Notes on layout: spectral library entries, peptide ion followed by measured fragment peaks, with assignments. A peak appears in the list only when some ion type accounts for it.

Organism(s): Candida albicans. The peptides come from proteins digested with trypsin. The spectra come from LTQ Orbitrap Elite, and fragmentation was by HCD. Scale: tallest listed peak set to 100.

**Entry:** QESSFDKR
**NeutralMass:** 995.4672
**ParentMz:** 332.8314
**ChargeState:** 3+
M/Z|height (%)|label
101.072|10|a1
101.108|3|imm(K)
102.056|15|imm(E)
112.088|6|imm(R-NH3)
120.082|100|imm(F)
143.598|4|y2-NH3²⁺
157.109|3|y1-H2O
158.093|9|y1-NH3
175.120|56|y1
240.099|7|b2-H2O
241.082|5|b2-NH3
283.160|9|y4²⁺
286.189|3|y2-NH3
303.216|55|y2
326.676|17|y5²⁺
326.828|5|p-H2O³⁺
327.130|4|b3-H2O
361.185|3|y6-H2O²⁺
370.192|7|y6²⁺
400.234|2|y3-H2O
414.164|6|b4-H2O
418.243|29|y3
425.708|5|y7-H2O²⁺
565.315|11|y4
652.342|8|y5
P(correct): 0.99

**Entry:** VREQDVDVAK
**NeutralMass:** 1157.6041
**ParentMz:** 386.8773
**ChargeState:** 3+
M/Z|height (%)|label
101.072|7|imm(Q)
101.108|4|imm(K)
102.056|9|imm(E)
112.088|6|imm(R-NH3)
120.082|7|b2-NH3²⁺
129.103|78|y1-H2O
130.087|46|y1-NH3
143.119|13|int(VA-CO)
147.114|84|y1
171.114|6|int(VA)
187.109|63|int(DV-CO)
200.140|13|y2-H2O
201.125|6|y2-NH3
215.104|43|int(DV)
218.151|94|y2
239.152|44|b2-NH3
256.178|21|b2
306.143|7|b5-NH3²⁺
314.173|4|int(VDV)
314.658|10|b5²⁺
317.220|27|y3
330.132|9|int(DVD)
357.226|9|a3
368.199|4|b3-NH3
385.219|17|b3
415.219|8|y4-NH3
432.248|66|y4
485.286|8|a4
513.281|21|b4
529.239|10|int(REQD)
531.320|13|y5
610.295|4|b5-H2O
611.282|35|b5-NH3
628.308|100|b5
646.345|9|y6
825.382|4|b7-NH3
842.398|7|b7
P(correct): 0.99

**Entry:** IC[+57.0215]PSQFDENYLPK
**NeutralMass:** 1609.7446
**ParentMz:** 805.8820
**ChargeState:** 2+
M/Z|height (%)|label
101.072|30|imm(Q)
102.056|13|imm(E)
120.082|77|imm(F)
129.103|100|y1-H2O
130.087|32|y1-NH3
133.044|12|imm(C(cam))
136.077|95|imm(Y)
147.114|80|y1
226.157|21|y2-H2O
227.140|25|y2-NH3
244.167|97|y2
246.127|24|a2
274.122|39|b2
313.154|14|int(PSQ)
431.198|39|y7-NH3²⁺
634.371|17|y5
669.336|16|y11²⁺
878.442|10|y7
1025.497|23|y8
1136.526|11|y9-NH3
1153.568|11|y9
1240.603|16|y10
1337.644|34|y11
P(correct): 0.99

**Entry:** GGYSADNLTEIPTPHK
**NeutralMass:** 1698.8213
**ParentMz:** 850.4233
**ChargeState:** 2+
M/Z|height (%)|label
110.072|13|imm(H)
129.103|21|y1-H2O
130.087|7|y1-NH3
131.082|4|int(SA-CO)
136.077|100|imm(Y)
147.114|16|y1
159.078|5|int(SA)
181.098|3|int(PT-H2O)
199.109|3|int(PT)
207.126|5|int(PH-CO)
223.109|4|int(YS-CO)
228.136|4|int(NL)
230.078|8|int(DN)
231.099|3|int(TE)
233.093|5|int(YS-H2O)
235.121|29|int(PH)
251.104|8|int(YS)
266.163|6|y2-H2O
274.105|4|int(SAD)
278.115|15|b3
284.173|15|y2
343.164|4|int(DNL)
347.136|9|b4-H2O
363.215|10|y3-H2O
365.147|10|b4
381.227|79|y3
388.149|4|int(SADN)
408.191|5|a5
414.199|4|int(ADNL)
418.175|4|b5-H2O
433.222|8|int(PTPH)
436.187|3|b5
482.276|7|y4
533.204|5|b6-H2O
551.213|6|b6
561.318|22|y5-H2O
579.329|78|y5
648.232|3|b7-NH3
692.412|22|y6
761.315|6|b8-NH3
778.339|6|b8
803.446|4|y7-H2O
821.458|13|y7
904.489|3|y8-H2O
922.505|41|y8
1035.589|12|y9
1149.630|12|y10
1264.662|19|y11
1335.701|11|y12
1422.736|5|y13
P(correct): 0.99

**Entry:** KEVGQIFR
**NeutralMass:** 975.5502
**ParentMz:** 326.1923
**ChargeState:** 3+
M/Z|height (%)|label
101.072|14|imm(Q)
101.108|5|a1
102.056|8|imm(E)
112.088|7|imm(R-NH3)
120.082|85|imm(F)
157.109|4|y1-H2O
158.093|15|y1-NH3
175.120|70|y1
240.135|24|b2-H2O
241.117|4|b2-NH3
258.146|9|b2
285.159|5|int(VGQ)
305.162|20|y2-NH3
322.189|100|y2
339.204|9|b3-H2O
357.215|20|b3
393.218|2|b7-NH3²⁺
414.241|11|b4
435.274|33|y3
525.271|7|b5-NH3
542.297|9|b5
546.306|21|y4-NH3
603.329|6|y5-NH3
P(correct): 0.99

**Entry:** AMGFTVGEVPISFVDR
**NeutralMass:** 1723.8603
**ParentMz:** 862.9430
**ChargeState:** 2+
M/Z|height (%)|label
104.054|10|imm(M)
120.082|36|imm(F)
158.093|4|y1-NH3
173.129|8|int(TV-CO)
175.091|23|a2
175.120|49|y1
177.103|10|int(GF-CO)
183.114|6|int(TV-H2O)
201.125|10|int(TV)
203.086|26|b2
205.098|6|int(GF)
207.114|8|int(SF-CO)
221.130|18|int(FT-CO)
235.108|5|int(SF)
249.125|10|int(FT)
258.145|4|int(TVG)
260.108|30|b3
273.120|3|y2-NH3
286.143|5|int(VGE)
288.136|21|int(GFT-H2O)
290.148|8|y2
298.177|4|int(PIS)
306.147|13|int(GFT)
379.183|12|a4
407.176|4|b4
490.212|8|b5-H2O
508.223|5|b5
589.287|7|b6-H2O
623.317|8|y5
816.431|6|y7-NH3
833.456|81|y7
932.526|28|y8
1061.569|15|y9
1118.591|100|y10
1217.660|32|y11
1318.709|30|y12
1522.798|7|y14
P(correct): 0.99